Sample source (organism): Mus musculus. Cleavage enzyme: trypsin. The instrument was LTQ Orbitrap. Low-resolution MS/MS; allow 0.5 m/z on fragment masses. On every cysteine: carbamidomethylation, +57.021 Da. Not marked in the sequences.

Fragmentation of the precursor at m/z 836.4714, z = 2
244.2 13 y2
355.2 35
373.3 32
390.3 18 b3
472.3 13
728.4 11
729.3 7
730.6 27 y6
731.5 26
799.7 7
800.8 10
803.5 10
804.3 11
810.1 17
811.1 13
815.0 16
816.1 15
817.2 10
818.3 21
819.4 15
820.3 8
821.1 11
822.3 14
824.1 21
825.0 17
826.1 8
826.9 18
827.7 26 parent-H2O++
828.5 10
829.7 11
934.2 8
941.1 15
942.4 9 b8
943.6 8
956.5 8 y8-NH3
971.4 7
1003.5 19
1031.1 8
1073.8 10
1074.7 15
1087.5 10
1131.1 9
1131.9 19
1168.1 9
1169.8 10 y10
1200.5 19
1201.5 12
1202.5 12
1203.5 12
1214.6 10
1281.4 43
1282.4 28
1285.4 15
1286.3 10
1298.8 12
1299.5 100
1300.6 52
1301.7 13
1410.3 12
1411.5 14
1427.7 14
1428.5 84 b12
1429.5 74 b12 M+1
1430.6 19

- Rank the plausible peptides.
  EIFLVPQDM[Oxidation]IILPK
Estimated probability: 90%

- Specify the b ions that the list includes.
  b3, b8 and b12.

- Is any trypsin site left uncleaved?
  Missed sites: 0.